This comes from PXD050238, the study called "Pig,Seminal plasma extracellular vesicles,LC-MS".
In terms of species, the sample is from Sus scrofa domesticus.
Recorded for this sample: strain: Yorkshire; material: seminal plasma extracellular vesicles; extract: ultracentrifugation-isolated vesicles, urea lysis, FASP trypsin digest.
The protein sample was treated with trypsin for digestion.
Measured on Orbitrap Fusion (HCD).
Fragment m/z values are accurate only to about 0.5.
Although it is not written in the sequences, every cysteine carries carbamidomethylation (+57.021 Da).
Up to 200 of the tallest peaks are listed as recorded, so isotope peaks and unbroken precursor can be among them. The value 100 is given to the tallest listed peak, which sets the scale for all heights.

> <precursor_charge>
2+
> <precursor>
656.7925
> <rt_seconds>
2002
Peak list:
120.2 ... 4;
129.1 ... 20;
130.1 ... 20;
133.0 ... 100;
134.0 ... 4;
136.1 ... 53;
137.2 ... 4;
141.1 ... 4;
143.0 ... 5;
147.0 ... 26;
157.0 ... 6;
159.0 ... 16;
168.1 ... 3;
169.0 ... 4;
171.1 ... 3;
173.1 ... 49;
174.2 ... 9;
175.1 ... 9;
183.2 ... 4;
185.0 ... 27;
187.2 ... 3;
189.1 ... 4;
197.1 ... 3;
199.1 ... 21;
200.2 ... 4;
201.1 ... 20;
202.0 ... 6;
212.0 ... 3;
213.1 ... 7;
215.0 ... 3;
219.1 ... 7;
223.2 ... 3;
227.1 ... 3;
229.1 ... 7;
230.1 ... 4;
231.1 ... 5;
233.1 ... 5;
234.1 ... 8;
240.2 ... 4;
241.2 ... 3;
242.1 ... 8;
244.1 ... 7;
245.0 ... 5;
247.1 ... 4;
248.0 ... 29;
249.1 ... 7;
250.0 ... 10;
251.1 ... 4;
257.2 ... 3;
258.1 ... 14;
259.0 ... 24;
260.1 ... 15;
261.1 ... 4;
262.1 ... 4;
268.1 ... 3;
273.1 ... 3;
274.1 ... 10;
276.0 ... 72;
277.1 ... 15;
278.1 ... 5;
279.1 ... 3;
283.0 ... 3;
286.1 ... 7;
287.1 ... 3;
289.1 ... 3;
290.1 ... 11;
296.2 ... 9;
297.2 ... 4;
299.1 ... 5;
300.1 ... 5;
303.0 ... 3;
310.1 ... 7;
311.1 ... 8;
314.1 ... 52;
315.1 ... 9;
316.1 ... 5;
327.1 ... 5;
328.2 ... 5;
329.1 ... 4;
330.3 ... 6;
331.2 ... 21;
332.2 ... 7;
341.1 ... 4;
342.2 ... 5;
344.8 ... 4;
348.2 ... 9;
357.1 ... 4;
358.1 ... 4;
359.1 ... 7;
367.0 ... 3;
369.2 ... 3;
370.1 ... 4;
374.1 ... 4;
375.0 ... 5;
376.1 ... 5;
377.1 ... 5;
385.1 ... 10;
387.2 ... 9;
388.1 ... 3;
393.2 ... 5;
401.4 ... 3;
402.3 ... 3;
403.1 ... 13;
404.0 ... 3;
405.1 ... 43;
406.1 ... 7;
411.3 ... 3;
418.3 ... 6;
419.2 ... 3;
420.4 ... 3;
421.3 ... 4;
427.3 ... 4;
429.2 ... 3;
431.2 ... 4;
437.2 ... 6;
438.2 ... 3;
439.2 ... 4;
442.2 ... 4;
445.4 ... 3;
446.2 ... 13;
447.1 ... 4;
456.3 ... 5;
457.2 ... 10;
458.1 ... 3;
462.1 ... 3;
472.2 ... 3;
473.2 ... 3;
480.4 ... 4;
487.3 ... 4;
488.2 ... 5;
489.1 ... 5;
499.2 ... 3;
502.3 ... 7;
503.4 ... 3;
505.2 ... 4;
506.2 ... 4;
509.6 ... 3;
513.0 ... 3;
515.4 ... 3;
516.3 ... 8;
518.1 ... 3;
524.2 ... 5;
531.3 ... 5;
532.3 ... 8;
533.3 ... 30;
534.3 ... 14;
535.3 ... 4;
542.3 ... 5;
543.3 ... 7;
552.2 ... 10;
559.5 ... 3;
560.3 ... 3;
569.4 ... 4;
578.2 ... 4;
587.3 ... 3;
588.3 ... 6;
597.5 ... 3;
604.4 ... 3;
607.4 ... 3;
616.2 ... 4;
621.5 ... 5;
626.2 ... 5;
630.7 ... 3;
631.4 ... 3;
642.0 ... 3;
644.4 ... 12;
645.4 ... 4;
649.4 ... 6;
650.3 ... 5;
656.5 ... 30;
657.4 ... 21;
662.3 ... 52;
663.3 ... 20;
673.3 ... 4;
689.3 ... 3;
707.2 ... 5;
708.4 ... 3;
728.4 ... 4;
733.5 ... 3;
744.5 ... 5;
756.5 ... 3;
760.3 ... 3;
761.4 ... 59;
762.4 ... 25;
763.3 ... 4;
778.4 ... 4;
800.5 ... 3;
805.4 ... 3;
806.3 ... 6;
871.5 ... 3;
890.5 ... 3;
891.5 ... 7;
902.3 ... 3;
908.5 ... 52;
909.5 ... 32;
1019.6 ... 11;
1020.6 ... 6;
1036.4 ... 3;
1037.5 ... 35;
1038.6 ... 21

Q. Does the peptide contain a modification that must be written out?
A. Yes, it has oxidation on M2 and oxidation on M4.

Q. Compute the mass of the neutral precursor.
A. 1311.570 Da. Working: subtract the proton mass 1.00728 from the m/z, then multiply by 2.

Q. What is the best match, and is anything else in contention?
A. EM[Oxidation]QM[Oxidation]LKDEEK
Match probability: 98%

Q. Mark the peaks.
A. 129.1: y1-H2O; 147.0: y1; 258.1: y2-H2O; 259.0: b2-H2O or y2-NH3; 276.0: y2; 387.2: b3-H2O or y3-H2O; 405.1: b3 or y3; 552.2: b4; 761.4: y6; 762.4: y6 13C; 908.5: y7; 909.5: y7 13C; 1036.4: y8; 1037.5: b8; 1038.6: b8 13C

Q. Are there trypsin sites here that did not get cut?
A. It contains 1, located after K6.

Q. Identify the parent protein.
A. Uncharacterized protein (LOC733579, A0A4X1SEB3), residues 201 to 210 (not unique: other genes encoding it, 5).